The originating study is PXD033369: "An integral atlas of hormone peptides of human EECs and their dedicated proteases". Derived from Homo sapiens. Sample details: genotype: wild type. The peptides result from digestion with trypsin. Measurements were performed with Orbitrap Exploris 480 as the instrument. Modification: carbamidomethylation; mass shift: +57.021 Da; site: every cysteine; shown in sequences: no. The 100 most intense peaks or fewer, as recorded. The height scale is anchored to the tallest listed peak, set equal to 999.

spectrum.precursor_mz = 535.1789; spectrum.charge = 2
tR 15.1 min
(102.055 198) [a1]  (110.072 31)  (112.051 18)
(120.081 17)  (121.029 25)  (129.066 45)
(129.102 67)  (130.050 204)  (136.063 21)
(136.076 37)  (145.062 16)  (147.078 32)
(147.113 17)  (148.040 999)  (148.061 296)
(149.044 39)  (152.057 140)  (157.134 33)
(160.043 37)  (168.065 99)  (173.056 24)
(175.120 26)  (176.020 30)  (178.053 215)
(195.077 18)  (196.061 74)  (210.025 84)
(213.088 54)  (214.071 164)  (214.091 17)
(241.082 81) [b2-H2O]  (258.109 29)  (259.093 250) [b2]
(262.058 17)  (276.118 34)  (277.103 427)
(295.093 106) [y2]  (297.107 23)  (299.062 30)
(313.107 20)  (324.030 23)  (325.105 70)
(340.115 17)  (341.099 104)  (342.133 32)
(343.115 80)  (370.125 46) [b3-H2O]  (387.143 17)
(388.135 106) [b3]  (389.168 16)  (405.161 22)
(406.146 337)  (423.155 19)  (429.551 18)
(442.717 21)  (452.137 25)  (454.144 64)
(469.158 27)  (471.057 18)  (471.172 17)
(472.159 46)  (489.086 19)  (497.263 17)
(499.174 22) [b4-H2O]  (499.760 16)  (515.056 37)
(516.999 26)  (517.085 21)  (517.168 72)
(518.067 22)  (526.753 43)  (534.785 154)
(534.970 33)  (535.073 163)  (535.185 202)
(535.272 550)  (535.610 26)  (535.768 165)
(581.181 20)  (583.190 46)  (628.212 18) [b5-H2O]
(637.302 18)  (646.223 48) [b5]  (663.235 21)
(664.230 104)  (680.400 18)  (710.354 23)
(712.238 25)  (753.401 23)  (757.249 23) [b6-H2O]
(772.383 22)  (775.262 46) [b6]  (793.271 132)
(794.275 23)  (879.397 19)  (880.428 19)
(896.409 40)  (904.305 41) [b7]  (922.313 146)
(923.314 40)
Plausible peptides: {"EEEEEEEM[Oxidation]": "firm"}
Modifications: oxidation on M8
Theoretical neutral mass: 1068.3441 Da
Mass error: -0.8 ppm
Explained intensity: 13%
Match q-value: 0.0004
Observed mass: 1068.343 Da
Stretches of unproven order: none